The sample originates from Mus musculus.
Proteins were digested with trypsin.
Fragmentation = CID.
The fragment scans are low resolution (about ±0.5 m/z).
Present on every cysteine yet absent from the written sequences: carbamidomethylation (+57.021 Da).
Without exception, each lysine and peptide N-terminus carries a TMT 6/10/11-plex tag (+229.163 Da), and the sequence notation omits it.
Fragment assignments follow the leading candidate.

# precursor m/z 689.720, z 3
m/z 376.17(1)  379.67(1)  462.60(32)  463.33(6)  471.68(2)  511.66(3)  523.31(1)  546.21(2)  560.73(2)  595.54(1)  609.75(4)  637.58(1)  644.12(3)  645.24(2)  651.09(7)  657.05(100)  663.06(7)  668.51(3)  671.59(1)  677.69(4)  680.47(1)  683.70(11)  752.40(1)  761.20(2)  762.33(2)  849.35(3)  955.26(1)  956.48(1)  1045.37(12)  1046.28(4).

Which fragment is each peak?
[(546.21, "y3 +GIK"), (849.35, "y6 +SSE"), (1045.37, "y8 +PV"), (609.75, "b7^2+"), (462.60, "b5-98^2+"), (644.12, "b8-18^2+"), (657.05, "precursor-98^3+"), (1046.28, "y8 13C")]

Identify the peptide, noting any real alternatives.
NKGPS(ph)PVSSEGIK [very high, 99%]

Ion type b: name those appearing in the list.
b7.

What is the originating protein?
Solute carrier family 12 member 5 (Slc12a5, Q91V14), residues 1040 to 1052.